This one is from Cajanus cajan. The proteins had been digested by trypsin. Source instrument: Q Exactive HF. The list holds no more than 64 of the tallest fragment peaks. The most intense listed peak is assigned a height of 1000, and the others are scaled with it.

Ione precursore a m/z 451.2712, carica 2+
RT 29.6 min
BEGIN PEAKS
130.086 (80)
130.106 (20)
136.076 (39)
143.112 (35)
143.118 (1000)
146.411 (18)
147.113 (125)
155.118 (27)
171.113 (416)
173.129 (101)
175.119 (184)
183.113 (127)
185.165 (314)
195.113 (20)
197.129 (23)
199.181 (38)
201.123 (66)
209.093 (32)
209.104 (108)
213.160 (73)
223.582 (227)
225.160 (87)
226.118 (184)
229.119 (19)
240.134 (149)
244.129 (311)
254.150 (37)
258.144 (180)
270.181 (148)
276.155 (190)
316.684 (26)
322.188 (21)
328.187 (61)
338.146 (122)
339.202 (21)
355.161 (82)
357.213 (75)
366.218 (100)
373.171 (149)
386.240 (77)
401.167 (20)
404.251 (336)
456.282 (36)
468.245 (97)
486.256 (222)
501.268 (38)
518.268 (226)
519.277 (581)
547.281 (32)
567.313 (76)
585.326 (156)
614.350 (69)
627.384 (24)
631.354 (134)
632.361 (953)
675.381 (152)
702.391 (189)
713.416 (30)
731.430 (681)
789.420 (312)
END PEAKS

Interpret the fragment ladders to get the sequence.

Neutral precursor mass: 900.528 Da, from m/z 451.2712 at charge 2+.

y series | from C-terminus | start H2O + H+ (19.018):
y1 147.113: +128.095 = K
y2 276.155: +129.042 = E
y3 404.251: +128.096 = K
y4 519.277: +115.026 = D
y5 632.361: +113.084 = L/I
y6 731.430: +99.069 = V
Difference between MH+ and the last y ion: 170.11 = a gap consistent with A + V, or G + L/I

b ladder from the N-terminus, baseline proton = 1.007:
b2 171.113: +170.106 = a gap consistent with A + V, or G + L/I
b3 270.181: +99.068 = V

The steps fix <gap 170.106>VLDKEK, where a mass stands for residues that they leave open. L = Leu or Ile.

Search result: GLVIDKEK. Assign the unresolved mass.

170.106 Da is GL, whose residues add up to 170.106.
The peptide's calculated mass is 900.528 Da.

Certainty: almost certain
Marked peaks: 147.11: y1, 276.16: y2, 404.25: y3, 519.28: y4, 632.36: y5, 316.68: y5²⁺, 731.43: y6, 366.22: y6²⁺, 171.11: b2, 270.18: b3, 130.09: y1-NH3, 258.14: y2-H2O, 386.24: y3-H2O, 501.27: y4-H2O, 614.35: y5-H2O, 713.42: y6-H2O, 357.21: y6-H2O²⁺, 143.12: a2, 185.17: int(LV-CO), 201.12: int(ID-CO), 213.16: int(LV), 229.12: int(ID), 244.13: int(DK), 328.19: int(VID), 355.16: int(DKE-H2O), 373.17: int(DKE), 456.28: int(VIDK), 486.26: int(IDKE)